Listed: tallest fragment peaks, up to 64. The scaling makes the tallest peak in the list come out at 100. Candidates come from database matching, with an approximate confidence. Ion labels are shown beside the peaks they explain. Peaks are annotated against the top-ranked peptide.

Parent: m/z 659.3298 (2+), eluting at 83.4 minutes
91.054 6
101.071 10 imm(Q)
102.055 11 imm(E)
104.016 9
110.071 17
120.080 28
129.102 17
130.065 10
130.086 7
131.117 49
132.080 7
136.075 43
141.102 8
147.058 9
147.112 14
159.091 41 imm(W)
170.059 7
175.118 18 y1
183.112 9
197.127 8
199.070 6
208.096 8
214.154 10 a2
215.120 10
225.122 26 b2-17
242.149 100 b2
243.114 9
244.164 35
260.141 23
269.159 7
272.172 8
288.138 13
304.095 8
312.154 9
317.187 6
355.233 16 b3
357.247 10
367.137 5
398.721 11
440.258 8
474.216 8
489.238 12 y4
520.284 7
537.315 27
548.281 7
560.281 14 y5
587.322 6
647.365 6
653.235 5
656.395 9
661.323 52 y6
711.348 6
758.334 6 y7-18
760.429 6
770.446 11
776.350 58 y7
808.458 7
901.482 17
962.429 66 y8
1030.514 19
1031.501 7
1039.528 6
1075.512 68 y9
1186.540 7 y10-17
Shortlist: {"LQIWDTAGQER via the M+1 peak": 0.90}
Monoisotopic mass: 1315.6521 Da; Precursor neutral mass: 1316.645 Da (M+1 peak)

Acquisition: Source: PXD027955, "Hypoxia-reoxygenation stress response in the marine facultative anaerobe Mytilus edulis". Source organism: Mytilus edulis. Conditions of this sample: material: digestive gland mitochondria; extract: phosphoprotein enrichment; treatment: hypoxia-reoxygenation (10 min anoxia, 15 min reoxygenation). Proteins were digested with trypsin. Mass spectrometer: Q Exactive.